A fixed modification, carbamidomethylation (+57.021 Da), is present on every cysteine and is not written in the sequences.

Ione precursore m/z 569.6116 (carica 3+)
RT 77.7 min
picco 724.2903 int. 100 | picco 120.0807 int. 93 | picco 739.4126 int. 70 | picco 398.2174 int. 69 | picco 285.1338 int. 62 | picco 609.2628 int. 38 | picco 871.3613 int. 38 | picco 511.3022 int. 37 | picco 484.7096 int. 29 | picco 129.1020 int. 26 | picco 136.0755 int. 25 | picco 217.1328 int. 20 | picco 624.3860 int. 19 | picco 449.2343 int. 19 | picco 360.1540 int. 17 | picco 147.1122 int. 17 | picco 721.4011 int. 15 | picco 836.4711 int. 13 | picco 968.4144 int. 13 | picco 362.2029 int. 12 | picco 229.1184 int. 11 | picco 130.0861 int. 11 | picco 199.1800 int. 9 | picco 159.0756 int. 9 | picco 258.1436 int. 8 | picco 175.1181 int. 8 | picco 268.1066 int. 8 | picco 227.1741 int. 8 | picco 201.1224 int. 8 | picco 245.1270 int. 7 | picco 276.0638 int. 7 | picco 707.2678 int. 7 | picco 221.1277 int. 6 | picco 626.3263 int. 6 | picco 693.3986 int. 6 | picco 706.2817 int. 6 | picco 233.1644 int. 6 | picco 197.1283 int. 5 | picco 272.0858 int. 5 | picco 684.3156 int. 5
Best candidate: FHIILDPFDCSSQK - high
Mods: only the fixed ones
Calculated monoisotopic mass: 1705.8134 Da
Matched intensity: 90%
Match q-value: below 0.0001
From protein: Uncharacterized protein (A0A7M7PWV4)
Position in protein: 123-136
Species: Nasonia vitripennis
Neutral mass: 1705.813 Da
Residues the ladder does not order: F1-H2, S12-Q13
Peaks accounted for: 120.0807 F immonium | 129.1020 y1-H2O | 130.0861 y1-NH3 | 147.1122 y1 | 199.1800 internal-II-CO | 201.1224 internal-LD-CO | 217.1328 internal-PF-CO | 227.1741 internal-II | 229.1184 internal-LD | 245.1270 internal-PF | 258.1436 y2-NH3 | 276.0638 internal-DC | 285.1338 b2 | 360.1540 internal-DPF | 362.2029 y3 | 398.2174 b3 | 449.2343 y4 | 484.7096 y8++ | 511.3022 b4 | 609.2628 y5 | 624.3860 b5 | 706.2817 y6-H2O | 707.2678 y6-NH3 | 721.4011 b6-H2O | 724.2903 y6 | 739.4126 b6 | 836.4711 b7 | 871.3613 y7 | 968.4144 y8

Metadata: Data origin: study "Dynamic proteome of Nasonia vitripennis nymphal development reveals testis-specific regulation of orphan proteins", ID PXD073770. The analysed material came from Nasonia vitripennis. Protein digestion was performed with trypsin. What were the spectra measured on? Q Exactive HF.